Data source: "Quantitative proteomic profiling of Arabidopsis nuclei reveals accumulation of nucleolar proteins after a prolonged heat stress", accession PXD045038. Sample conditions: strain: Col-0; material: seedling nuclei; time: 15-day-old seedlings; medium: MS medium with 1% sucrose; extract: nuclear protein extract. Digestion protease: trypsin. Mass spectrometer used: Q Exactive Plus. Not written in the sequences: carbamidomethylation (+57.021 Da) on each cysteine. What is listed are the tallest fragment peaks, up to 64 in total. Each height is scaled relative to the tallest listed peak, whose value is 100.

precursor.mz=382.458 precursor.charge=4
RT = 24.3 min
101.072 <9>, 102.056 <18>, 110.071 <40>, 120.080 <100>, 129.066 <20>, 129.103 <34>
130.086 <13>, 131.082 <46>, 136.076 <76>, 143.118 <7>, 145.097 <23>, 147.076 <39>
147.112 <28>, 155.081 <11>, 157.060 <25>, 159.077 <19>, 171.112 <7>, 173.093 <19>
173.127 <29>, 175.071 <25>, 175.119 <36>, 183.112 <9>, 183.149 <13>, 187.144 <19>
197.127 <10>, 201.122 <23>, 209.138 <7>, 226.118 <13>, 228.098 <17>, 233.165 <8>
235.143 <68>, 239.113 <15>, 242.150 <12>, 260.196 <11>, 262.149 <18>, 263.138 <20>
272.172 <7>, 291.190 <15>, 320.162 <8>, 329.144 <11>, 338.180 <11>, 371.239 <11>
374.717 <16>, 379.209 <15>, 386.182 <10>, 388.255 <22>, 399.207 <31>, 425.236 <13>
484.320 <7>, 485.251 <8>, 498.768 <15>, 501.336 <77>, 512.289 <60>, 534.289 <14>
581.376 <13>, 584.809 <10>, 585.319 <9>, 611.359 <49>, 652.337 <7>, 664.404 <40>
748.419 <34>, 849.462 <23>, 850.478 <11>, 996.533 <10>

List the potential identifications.
ISSATAFTHVLHSR
Assignment confidence: 99%
Not ruled out: none in contention

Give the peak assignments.
imm. H (110.071), imm. F (120.080), a2 (173.127), y1 (175.119), b2-H2O (183.112), b2 (201.122), y2 (262.149), int. THV (338.180), y6^2+ (374.717), int. FTH (386.182), y3 (399.207), y7^2+ (425.236), y8^2+ (498.768), y4 (512.289), y9^2+ (534.289), y10^2+ (584.809), y5 (611.359), y6 (748.419), y7 (849.462), y8 (996.533)

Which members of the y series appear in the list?
y1, y2, y3, y4, y5, y6, y7, y8, y9 and y10.

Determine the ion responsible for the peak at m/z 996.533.
m/z: 996.533 | Ion: y8 | Description: the last 8 residues (FTHVLHSR), charge 1+

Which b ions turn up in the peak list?
b2.

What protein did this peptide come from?
Stress-response A/B barrel domain-containing protein UP3 (UP3, Q9SIP1), residues 93 to 106 (shared; other genes: 2).